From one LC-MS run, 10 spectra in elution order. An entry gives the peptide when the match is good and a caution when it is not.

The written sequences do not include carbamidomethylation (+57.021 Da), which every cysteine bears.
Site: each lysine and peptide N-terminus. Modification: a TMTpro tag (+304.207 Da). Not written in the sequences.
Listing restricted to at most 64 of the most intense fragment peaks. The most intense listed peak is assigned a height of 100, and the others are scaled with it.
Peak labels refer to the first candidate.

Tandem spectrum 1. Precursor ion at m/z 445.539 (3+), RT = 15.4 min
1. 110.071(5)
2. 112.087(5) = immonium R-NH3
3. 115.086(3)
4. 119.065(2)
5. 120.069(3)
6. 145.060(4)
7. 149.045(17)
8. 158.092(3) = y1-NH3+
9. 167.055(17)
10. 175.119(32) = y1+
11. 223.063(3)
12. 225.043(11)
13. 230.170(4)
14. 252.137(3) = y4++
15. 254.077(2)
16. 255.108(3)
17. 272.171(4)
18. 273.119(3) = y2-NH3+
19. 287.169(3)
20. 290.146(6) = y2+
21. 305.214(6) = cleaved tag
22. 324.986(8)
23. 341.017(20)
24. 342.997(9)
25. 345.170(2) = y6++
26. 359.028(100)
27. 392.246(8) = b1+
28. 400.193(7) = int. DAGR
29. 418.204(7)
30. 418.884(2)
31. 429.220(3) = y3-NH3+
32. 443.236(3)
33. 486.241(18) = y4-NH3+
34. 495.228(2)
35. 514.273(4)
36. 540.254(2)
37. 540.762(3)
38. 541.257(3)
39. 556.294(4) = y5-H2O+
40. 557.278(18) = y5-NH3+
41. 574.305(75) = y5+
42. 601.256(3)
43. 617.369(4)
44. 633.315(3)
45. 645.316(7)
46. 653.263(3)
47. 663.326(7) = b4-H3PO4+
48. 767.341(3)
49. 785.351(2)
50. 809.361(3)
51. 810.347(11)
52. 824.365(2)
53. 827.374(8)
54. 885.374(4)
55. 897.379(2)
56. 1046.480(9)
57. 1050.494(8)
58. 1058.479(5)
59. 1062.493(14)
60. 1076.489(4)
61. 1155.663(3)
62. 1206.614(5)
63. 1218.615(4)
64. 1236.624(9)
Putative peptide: SS[Phospho]SDAGRDR (prob. 50%); SSS[Phospho]DAGRDR (prob. 45%)
These differ only in where the modification sits.

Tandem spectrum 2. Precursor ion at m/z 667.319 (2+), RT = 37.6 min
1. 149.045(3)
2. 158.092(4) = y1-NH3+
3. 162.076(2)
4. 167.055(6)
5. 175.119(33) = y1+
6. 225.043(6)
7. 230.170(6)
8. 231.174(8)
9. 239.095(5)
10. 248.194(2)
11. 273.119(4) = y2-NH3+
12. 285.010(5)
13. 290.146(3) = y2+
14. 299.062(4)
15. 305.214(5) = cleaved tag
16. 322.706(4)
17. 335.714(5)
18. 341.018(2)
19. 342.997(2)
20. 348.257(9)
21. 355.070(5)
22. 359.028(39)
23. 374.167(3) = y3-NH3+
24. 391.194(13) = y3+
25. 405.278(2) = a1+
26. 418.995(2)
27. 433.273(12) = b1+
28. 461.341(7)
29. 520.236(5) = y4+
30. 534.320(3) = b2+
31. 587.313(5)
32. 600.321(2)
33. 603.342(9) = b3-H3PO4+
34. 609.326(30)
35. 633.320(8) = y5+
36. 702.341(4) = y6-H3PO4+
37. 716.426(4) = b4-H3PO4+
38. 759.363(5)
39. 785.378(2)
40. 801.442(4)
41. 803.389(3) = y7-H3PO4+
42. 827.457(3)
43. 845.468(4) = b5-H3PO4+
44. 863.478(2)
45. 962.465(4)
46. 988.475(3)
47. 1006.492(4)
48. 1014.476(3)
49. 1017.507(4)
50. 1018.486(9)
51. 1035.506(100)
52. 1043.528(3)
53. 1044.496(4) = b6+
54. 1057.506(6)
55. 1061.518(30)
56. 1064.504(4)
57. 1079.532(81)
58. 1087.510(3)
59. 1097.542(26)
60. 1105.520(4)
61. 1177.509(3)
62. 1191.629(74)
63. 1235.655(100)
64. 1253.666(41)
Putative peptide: QTS[Phospho]IETDR (prob. 90%)
Matched intensity: 15%

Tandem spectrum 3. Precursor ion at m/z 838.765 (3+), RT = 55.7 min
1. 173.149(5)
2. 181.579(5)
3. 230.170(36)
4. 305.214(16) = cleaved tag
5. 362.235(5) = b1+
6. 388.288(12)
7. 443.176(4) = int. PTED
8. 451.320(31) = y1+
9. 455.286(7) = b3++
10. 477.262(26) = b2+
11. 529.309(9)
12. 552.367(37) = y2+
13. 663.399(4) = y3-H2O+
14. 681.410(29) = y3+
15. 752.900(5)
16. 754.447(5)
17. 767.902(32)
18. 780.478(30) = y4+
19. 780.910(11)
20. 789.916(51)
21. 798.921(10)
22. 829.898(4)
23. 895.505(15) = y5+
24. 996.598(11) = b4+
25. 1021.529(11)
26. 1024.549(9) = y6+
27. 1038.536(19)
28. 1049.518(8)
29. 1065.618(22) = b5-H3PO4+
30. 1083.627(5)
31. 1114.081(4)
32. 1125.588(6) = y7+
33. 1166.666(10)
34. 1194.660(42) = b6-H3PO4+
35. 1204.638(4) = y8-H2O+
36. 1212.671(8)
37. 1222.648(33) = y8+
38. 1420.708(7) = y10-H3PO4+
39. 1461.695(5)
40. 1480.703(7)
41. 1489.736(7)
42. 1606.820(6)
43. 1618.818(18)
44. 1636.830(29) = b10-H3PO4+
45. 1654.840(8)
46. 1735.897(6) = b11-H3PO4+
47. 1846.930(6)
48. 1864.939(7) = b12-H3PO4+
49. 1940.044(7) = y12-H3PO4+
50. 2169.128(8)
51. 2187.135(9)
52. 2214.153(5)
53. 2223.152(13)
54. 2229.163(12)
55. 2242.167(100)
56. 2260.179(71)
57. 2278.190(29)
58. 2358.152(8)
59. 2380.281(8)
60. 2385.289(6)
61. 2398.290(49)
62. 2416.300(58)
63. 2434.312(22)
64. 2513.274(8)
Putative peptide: GDKSS[Phospho]EPTEDVETK (prob. 60%); GDKSSEPT[Phospho]EDVETK (prob. 35%)
These differ only in where the modification sits.

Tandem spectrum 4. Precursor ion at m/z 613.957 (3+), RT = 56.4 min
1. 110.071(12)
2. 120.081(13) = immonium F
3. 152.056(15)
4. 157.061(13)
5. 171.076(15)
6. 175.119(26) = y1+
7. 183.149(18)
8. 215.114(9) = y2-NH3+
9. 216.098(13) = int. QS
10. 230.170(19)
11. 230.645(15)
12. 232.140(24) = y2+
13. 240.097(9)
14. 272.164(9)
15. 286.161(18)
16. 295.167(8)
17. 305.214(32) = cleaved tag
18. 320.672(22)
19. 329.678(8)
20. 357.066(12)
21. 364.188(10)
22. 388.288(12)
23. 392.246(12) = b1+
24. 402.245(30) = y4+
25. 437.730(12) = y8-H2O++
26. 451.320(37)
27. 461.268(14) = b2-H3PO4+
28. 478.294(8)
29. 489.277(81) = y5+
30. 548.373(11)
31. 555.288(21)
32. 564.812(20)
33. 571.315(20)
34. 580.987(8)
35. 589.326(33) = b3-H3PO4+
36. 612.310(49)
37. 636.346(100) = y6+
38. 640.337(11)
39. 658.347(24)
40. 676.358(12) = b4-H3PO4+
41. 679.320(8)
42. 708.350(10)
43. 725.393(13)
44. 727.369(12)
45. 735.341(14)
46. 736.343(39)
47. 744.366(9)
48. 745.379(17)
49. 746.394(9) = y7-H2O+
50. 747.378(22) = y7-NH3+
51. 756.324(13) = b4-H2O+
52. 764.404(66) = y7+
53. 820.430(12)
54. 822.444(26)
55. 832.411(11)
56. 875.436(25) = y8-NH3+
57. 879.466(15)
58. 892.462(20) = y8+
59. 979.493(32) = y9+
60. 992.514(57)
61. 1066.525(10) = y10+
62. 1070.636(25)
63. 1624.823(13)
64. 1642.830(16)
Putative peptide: SS[Phospho]QSSSQQFSGIGR (prob. 95%)
Matched intensity: 46%

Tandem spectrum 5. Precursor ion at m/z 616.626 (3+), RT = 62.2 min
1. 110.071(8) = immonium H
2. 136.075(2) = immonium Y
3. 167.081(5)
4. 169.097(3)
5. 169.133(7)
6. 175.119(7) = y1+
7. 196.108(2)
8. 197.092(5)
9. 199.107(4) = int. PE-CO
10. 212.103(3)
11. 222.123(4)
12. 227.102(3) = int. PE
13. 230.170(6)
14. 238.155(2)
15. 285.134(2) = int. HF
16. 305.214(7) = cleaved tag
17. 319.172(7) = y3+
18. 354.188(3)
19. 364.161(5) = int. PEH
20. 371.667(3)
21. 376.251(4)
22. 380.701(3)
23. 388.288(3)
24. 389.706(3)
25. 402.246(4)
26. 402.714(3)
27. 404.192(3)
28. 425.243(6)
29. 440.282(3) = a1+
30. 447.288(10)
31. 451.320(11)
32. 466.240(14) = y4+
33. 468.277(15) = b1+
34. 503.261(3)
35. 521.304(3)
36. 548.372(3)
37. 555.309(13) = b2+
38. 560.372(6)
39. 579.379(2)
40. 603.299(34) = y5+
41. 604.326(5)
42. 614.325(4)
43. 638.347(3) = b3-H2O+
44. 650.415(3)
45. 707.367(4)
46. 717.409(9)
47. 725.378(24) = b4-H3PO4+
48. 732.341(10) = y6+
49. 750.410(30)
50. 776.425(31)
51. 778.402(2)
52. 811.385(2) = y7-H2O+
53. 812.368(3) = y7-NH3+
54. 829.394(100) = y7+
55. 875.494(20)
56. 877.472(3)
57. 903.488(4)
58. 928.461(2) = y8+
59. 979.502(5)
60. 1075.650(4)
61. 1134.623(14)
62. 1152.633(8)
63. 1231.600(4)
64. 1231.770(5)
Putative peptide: YSTS[Phospho]PVPEHFGSR (prob. 80%); YST[Phospho]SPVPEHFGSR (prob. 15%)
These differ only in where the modification sits.

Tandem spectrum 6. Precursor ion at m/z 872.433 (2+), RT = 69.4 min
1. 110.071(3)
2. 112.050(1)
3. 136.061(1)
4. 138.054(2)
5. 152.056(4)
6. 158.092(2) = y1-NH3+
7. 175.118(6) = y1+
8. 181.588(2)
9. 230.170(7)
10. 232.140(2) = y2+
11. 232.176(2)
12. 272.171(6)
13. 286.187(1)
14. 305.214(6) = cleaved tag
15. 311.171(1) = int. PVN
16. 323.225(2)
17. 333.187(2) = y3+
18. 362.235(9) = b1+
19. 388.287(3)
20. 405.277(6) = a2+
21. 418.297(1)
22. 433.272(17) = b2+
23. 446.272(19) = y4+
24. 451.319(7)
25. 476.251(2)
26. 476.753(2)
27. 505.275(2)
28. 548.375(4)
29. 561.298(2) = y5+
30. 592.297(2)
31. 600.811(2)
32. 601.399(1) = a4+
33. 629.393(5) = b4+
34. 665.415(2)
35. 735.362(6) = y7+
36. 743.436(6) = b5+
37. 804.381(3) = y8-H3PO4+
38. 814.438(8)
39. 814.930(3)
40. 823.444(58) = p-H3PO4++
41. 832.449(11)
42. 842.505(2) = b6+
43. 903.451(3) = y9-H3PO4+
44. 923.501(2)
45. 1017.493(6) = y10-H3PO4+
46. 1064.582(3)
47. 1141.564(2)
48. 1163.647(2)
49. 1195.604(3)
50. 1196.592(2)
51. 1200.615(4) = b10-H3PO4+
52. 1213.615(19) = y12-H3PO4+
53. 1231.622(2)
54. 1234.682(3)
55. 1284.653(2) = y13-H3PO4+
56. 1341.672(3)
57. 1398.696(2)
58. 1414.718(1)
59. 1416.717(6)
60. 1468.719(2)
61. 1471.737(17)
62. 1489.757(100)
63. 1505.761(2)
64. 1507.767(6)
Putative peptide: GAPVNVS[Phospho]SSDLTGR (prob. 95%)
Matched intensity: 44%

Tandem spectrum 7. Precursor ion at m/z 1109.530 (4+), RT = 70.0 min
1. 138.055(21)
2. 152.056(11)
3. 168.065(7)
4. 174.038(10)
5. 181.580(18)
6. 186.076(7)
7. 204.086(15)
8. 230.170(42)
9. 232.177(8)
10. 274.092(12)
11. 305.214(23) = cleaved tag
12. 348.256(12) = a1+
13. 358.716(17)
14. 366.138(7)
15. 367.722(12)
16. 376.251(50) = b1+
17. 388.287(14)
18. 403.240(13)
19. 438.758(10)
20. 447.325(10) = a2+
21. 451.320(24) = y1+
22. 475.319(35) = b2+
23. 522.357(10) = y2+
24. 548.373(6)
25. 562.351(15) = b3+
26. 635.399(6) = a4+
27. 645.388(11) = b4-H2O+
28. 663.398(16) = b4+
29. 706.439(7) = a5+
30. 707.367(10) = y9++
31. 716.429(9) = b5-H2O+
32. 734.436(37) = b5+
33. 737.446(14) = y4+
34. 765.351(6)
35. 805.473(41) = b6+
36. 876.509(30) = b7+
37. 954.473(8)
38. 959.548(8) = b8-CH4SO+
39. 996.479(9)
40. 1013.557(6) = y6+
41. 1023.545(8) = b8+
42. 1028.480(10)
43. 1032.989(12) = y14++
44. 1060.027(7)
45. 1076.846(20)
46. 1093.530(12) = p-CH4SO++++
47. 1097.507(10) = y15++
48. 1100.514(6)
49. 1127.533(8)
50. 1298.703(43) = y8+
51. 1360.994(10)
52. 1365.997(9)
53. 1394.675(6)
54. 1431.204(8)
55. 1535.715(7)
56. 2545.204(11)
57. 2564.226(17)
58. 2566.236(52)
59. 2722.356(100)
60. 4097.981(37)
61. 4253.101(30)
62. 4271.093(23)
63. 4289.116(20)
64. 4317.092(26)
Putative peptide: AVSTAAAM[Oxidation]SSSSSSS[Phospho]PKEETYEEDREFESQAK (prob. 35%); AVSTAAAM[Oxidation]SS[Phospho]SSSSSPKEETYEEDREFESQAK (prob. 15%); AVSTAAAM[Oxidation]S[Phospho]SSSSSSPKEETYEEDREFESQAK (prob. 10%); AVSTAAAM[Oxidation]SSS[Phospho]SSSSPKEETYEEDREFESQAK (prob. 10%)
These differ only in where the modification sits.

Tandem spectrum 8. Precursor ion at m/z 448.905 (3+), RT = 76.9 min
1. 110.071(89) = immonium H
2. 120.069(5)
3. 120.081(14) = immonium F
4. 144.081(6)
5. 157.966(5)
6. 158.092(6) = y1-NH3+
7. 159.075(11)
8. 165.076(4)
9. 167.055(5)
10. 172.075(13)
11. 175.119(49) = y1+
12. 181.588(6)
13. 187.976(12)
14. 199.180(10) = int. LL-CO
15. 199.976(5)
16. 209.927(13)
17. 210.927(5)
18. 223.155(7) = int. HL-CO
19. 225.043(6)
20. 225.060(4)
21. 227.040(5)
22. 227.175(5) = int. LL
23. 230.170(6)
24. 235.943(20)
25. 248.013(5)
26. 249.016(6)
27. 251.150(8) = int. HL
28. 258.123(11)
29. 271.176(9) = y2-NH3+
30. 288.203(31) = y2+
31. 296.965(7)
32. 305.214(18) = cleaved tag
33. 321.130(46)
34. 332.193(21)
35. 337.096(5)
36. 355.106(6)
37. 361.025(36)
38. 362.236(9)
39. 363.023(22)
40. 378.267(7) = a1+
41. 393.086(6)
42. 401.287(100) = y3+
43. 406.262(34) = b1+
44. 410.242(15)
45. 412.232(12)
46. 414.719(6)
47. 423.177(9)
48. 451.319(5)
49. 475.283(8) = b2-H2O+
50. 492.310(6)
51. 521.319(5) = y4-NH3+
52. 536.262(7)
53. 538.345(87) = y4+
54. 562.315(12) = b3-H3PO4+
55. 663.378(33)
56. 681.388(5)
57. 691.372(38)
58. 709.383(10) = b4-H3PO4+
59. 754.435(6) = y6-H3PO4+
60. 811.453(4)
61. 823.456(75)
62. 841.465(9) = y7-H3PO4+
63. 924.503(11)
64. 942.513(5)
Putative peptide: TSS[Phospho]FHLLR (prob. 55%); TS[Phospho]SFHLLR (prob. 40%)
These differ only in where the modification sits.

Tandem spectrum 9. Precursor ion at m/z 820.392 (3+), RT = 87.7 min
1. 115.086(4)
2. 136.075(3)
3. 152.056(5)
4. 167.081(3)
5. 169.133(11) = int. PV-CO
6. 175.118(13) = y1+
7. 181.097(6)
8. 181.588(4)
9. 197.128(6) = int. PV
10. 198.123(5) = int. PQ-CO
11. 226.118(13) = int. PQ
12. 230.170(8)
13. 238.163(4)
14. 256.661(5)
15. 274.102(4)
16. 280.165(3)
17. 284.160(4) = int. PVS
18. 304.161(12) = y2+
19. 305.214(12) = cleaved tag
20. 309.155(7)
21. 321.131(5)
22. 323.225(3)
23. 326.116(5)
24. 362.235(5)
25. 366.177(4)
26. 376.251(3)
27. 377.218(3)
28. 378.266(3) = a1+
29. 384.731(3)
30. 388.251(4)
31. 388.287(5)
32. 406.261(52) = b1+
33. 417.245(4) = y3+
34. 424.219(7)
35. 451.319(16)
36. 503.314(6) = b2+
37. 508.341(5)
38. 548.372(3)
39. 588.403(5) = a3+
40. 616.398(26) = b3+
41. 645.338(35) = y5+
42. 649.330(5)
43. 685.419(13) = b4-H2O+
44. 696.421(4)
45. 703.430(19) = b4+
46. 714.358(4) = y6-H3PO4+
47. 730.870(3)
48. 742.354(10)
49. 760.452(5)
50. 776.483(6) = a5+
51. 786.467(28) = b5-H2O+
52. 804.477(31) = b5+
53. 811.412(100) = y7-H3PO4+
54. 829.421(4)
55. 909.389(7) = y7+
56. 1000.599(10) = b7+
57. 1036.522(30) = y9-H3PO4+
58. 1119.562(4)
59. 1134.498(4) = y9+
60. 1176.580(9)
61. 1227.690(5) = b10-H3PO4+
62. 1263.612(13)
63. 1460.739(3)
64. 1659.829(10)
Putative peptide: TPISTPVSGT[Phospho]PQPS[Phospho]PMIER (prob. 70%); TPISTPVS[Phospho]GTPQPS[Phospho]PMIER (prob. 30%)
These differ only in where the modification sits.

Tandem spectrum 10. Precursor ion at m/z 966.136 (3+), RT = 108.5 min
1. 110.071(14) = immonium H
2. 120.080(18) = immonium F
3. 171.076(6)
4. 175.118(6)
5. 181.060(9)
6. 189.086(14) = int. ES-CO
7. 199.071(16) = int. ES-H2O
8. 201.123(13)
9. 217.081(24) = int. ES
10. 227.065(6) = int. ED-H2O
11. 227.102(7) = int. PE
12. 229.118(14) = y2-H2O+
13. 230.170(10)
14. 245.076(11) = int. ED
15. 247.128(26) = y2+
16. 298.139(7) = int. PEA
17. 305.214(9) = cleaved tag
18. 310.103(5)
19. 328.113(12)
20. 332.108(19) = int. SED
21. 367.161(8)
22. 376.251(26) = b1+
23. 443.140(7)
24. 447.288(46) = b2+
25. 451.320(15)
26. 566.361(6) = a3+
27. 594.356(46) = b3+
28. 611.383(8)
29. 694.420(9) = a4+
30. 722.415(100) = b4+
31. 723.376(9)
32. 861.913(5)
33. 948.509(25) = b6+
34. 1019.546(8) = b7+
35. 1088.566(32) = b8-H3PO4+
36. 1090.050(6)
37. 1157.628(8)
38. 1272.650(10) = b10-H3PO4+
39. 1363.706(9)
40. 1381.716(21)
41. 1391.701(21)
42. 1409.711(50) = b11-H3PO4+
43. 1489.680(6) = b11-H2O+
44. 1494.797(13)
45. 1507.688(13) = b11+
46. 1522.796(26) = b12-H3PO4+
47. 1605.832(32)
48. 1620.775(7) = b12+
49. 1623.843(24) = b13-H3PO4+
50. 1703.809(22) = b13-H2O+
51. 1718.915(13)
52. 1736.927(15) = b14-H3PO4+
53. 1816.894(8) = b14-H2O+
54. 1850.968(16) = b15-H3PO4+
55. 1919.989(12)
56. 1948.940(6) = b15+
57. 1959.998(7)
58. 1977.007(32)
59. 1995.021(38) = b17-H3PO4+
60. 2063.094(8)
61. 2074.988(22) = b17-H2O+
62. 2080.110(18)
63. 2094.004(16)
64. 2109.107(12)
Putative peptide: AAFQPEAS[Phospho]PSHLTLNSGLVESEDL (prob. 95%)
Matched intensity: 69%

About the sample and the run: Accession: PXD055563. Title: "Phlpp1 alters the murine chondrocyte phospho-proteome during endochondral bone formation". Biological source: Mus musculus. Experimental condition: material: chondrocytes; extract: phosphopeptide enriched (Fe-NTA); fraction: 03. The peptides come from proteins digested with trypsin. Data were collected on Orbitrap Fusion Lumos.